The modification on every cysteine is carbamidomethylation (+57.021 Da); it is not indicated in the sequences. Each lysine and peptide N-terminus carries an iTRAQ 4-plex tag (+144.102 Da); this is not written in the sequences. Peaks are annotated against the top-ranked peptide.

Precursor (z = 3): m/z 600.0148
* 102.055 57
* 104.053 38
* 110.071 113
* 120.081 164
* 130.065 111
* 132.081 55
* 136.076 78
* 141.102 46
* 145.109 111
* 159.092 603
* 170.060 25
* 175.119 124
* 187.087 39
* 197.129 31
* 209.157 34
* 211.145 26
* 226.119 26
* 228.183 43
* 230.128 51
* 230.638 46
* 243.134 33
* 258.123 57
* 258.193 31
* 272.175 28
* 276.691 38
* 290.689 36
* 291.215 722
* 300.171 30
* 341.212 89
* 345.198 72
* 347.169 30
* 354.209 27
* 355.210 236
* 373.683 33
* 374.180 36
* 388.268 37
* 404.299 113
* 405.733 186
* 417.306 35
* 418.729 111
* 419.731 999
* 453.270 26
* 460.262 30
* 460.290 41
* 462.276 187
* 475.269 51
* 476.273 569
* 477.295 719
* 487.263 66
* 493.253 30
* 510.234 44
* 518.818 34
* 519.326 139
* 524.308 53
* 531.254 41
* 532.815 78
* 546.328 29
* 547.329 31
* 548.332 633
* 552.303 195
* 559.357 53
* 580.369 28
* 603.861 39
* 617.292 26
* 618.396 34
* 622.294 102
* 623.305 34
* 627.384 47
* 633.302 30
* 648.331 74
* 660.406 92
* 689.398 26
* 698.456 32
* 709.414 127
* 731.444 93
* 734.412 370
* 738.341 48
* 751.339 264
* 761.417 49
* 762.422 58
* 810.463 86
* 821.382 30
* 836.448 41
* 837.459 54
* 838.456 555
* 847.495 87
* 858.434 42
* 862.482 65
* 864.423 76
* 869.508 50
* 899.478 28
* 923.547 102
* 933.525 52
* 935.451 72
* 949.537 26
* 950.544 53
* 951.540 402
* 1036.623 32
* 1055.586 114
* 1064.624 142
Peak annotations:
ion	m/z
y1 +K	291.215
y2 +W	477.295
y3 +A	548.332
y4 +W	734.412
y5 +L	847.495
b1 +K	417.306
b1^2+	209.157
b2 +Y	580.369
b2^2+	290.689
b3 +E	709.414
b3^2+	355.210
b4 +E	838.456
b4^2+	419.731
b5 +L	951.540
b5^2+	476.273
b6 +L	1064.624
b6^2+	532.815
y2-17^2+	230.638
b5-18	933.525
b6-17^2+	524.308
a4	810.463
a5	923.547
a6	1036.623
int(WA-28)	230.128
int(EL)	243.134
int(WA)	258.123
int(LW-28)	272.175
int(LW)	300.171
immonium E	102.055
immonium Y	136.076
immonium W	159.092
cleaved tag	145.109
Likeliest peptide: KYEELLWAWK [0.99]
PTMs: only the fixed ones
Formula: C80[13C]9H132N17[15N]3O19
Precursor error: +1.9 ppm
Cleavages seen: 9 of 9
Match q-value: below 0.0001
Protein: Angiotensin-converting enzyme (Ace, P09470)
Residues: 784-793
Organism: Mus musculus
Stretches of unproven order: none

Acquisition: The sample originates from Mus musculus. Recorded for this sample: material: sperm; itraq mix: Cmtm4 knockout and wild type. Digest: trypsin. Tandem mass spectra were obtained on Q Exactive.